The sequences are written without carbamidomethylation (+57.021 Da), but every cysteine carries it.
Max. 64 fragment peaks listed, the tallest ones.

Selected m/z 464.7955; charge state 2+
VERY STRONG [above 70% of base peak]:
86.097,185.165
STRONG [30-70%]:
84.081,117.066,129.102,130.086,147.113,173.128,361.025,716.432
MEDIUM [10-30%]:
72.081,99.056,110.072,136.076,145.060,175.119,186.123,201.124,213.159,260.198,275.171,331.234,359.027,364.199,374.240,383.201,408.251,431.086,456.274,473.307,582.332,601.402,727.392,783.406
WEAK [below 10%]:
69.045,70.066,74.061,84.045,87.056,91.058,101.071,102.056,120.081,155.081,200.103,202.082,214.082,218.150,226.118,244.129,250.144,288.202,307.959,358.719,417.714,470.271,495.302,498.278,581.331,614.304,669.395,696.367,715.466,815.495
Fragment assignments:
mz,ion
147.113,y1 +K
218.150,y2 +A
275.171,y3 +G
374.240,y4 +V
473.307,y5 +V
601.402,y6 +K
716.432,y7 +D
358.719,y7 2+
815.495,y8 +V
408.251,y8 2+
213.159,b2 +IV
129.102,y1-H2O
130.086,y1-NH3
201.124,y2-NH3
185.165,a2
244.129,int DK
72.081,Imm-V
84.081,Imm-K-NH3
86.097,Imm-L/I
Candidate sequences: {"IVDKVVGAK": "50%", "LVDKVVGAK": "50%"}
Observed mass: 927.576 Da

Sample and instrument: The proteins underwent trypsin digestion. Source instrument: Q Exactive HF.